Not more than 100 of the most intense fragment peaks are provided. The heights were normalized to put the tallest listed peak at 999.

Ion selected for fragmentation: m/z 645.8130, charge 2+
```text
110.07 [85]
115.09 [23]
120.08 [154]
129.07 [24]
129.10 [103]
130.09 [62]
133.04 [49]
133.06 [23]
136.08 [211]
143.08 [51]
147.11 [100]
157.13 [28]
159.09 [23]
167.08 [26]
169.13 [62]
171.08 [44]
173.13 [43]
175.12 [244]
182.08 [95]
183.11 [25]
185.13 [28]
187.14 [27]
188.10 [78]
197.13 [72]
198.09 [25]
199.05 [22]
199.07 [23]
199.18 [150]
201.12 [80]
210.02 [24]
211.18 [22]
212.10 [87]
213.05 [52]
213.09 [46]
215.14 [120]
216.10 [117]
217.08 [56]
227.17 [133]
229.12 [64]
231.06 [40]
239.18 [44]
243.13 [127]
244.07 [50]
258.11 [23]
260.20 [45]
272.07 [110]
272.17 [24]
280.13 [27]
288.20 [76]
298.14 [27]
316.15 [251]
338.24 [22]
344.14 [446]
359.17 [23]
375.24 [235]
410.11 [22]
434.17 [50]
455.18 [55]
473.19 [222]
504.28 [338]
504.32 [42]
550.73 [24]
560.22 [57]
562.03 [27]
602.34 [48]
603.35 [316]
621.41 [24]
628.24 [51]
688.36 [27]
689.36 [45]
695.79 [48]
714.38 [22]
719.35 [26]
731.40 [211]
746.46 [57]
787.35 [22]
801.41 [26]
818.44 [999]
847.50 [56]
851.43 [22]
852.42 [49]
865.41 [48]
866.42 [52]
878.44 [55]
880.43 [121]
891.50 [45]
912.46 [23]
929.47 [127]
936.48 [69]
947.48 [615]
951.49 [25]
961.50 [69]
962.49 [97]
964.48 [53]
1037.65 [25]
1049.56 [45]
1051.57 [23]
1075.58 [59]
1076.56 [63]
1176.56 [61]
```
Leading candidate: (fo)-SDLESQVESLR (moderate, 75%) or S(fo)DLESQVESLR (very low, 15%)
Same sequence; the site is what is uncertain.
Protein: Keratin, type I cuticular Ha4 (KRT34, O76011)
Position in protein: 174-184
Taxon: Homo sapiens
Measured neutral mass: 1289.611 Da
Labelled peaks (first sequence):
173.13	internal-SL-CO
175.12	y1
183.11	internal-SL-H2O
188.10	internal-SQ-CO
198.09	internal-SQ-H2O
199.07	internal-ES-H2O
201.12	internal-SL
213.05	b2-H2O
215.14	internal-LE-CO
216.10	internal-SQ
217.08	internal-ES
229.12	internal-DL
231.06	b2
243.13	internal-LE
288.20	y2
316.15	a3
344.14	b3
375.24	y3
455.18	b4-H2O
473.19	b4
504.28	y4
560.22	b5
603.35	y5
714.38	y6-NH3
731.40	y6
787.35	b7
801.41	y7-NH3
818.44	y7
929.47	y8-H2O
947.48	y8

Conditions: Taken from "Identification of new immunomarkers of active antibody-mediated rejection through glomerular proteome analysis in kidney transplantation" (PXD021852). Sample organism: Homo sapiens. The sample: material: laser-microdissected glomeruli from FFPE kidney allograft biopsy. Digestion was done with trypsin. MS/MS acquired on Orbitrap Fusion Lumos.